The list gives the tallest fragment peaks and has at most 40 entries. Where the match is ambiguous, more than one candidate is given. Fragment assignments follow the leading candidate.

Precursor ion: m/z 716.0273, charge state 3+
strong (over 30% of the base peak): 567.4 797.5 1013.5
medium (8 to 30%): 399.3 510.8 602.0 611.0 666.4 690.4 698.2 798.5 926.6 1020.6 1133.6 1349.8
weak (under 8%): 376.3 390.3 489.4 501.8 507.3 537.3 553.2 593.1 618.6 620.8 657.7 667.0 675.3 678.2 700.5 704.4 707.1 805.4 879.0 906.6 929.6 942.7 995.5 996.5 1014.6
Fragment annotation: y3 +TNR (390.3); y4 +F (537.3); y5 +Y (700.5); y6 +P (797.5); y6++ (399.3); y7 +E (926.6); y8 +S (1013.5); y8++ (507.3); y10++ +NI (620.8); b4 (690.4); b6 +SE (906.6); b7 +N (1020.6); b7++ (510.8); b8 +I (1133.6); b8++ (567.4); b9++ +S (611.0); b10 +E (1349.8); b13++ +PYF (879.0); b14++ +T (929.6); y8-H2O (995.5); b9-H2O++ (602.0); b10-H2O++ (666.4); y6 iso1 (798.5); y8 iso1 (1014.6)
Candidates, best first:
#1 [TMT6plex]-FALESENISEPYFTNR, firm
Modifications: a TMT 6/10/11-plex tag on the N-terminus
Mass error: +0.9 ppm
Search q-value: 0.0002
Precursor neutral mass: 2145.060 Da
Order not shown by the fragments: F1-E4, S5-E6, N15-R16

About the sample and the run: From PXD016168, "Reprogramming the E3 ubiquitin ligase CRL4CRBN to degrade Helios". The sample analysed here came from Homo sapiens. Sample details: run type: fraction series; strain: Jurkat; material: cells; health: T-cell acute lymphoblastic leukemia cell line; time: 4 hours; tmt channels: vehicle (DMSO) x3, ALV1 1 µM, ALV2 1 µM; fraction: 16. Proteins were cut into peptides with trypsin. Setup: Orbitrap Fusion Lumos, CID. Low-resolution MS/MS; allow 0.5 m/z on fragment masses.